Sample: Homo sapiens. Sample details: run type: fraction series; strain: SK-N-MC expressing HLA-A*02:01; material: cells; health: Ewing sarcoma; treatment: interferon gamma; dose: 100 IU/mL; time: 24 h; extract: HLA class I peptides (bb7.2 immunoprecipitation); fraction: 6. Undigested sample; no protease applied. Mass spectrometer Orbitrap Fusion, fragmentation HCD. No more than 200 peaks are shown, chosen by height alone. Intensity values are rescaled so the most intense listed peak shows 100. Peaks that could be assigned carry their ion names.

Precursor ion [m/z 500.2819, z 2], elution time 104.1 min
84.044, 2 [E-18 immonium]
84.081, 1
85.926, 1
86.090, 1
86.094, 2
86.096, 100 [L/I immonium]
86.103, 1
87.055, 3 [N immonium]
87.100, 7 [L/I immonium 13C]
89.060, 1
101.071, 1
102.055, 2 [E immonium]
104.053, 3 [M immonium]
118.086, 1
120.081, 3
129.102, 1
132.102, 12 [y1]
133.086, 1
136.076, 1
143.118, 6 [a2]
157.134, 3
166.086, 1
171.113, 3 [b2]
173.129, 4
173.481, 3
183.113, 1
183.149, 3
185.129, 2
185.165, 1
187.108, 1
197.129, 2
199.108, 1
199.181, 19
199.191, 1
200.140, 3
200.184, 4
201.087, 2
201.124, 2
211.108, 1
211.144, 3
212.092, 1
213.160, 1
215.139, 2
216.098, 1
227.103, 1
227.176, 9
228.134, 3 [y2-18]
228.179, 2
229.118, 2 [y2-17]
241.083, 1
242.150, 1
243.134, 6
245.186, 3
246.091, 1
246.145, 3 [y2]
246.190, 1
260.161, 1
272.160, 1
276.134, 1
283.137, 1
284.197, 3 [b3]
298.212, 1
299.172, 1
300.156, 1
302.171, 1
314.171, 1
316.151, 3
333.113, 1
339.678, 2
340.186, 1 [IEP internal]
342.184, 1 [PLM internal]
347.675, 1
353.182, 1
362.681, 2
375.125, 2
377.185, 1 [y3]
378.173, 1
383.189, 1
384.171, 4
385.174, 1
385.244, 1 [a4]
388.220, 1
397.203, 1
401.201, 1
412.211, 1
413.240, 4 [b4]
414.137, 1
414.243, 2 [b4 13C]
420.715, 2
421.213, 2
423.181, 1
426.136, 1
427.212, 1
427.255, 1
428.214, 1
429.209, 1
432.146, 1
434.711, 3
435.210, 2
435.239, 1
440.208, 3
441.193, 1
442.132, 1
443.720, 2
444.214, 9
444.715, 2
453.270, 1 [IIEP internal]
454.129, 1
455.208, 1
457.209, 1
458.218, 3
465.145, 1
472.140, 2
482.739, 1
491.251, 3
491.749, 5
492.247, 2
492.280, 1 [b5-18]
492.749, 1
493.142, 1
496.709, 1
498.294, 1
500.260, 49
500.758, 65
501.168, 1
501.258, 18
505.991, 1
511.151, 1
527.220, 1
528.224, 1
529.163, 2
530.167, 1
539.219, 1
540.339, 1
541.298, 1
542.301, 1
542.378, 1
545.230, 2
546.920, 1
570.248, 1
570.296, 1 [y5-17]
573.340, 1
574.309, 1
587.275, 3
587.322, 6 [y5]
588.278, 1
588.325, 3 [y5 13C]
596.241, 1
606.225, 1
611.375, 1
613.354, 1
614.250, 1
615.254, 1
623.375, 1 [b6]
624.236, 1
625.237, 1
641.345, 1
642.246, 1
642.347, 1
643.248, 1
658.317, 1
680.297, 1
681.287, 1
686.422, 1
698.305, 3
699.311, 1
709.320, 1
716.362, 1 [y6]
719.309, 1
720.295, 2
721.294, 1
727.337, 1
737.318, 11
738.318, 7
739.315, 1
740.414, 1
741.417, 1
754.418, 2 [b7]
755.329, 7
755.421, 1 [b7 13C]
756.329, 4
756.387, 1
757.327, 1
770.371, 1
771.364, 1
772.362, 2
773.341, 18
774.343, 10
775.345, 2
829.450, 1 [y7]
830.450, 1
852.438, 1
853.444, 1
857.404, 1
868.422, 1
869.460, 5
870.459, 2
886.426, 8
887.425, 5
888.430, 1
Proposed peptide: GIIEPLMNL
Assignment confidence: very high
Modifications: none
Monoisotopic mass: 998.5471 Da
Error: +2.2 ppm
Cleavages seen: 6 of 8
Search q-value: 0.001
Protein: Importin subunit alpha-1 (KPNA2, P52292)
Protein positions: 420-428
Observed mass: 998.549 Da
Further peaks fit a co-eluting peptide: ALLELAEEL, 2+, precursor 500.78. Ions: b2 185.129, b3 298.212, b4 427.255, b5 540.339, y5 574.309, b6 611.375, b8 869.460